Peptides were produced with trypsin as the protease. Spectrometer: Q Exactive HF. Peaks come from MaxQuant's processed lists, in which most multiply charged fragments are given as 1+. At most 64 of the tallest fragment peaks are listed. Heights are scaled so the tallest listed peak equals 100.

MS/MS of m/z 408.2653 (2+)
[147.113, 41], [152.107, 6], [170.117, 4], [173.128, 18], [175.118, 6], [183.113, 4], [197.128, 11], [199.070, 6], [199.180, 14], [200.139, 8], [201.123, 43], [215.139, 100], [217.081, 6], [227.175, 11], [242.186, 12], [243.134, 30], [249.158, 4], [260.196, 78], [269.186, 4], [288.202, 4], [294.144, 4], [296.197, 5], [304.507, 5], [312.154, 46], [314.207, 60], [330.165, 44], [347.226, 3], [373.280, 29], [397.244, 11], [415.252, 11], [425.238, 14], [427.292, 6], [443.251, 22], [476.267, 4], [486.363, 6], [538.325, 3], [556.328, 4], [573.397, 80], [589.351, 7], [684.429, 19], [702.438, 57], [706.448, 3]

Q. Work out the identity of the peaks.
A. y(1) +K (147.113), y(2) +L (260.196), y(3) +I (373.280), y(4) +L (486.363), y(5) +S (573.397), y(6) +E (702.438), b(2) +LE (243.134), b(3) +S (330.165), b(4) +L (443.251), b(5) +I (556.328), y(2)-H2O (242.186), y(6)-H2O (684.429), b(3)-H2O (312.154), b(4)-H2O (425.238), b(5)-H2O (538.325), a(2) (215.139), a(4) (415.252), int. SL-CO (173.128), int. SL-H2O (183.113), int. ES-H2O (199.070), int. LI-CO (199.180), int. SL (201.123), int. ES (217.081), int. LI (227.175), int. SLI-H2O (296.197), int. SLI (314.207), int. SLIL (427.292)

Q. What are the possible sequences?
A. LESLILK - 0.99

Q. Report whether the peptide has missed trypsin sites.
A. Count: 0.

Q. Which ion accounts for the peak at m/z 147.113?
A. mz=147.113; ion=y(1); description=the last residue (K), charge 1+

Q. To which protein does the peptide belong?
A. FAST kinase domain-containing protein 5, mitochondrial (FASTKD5, Q7L8L6), residues 302 to 308.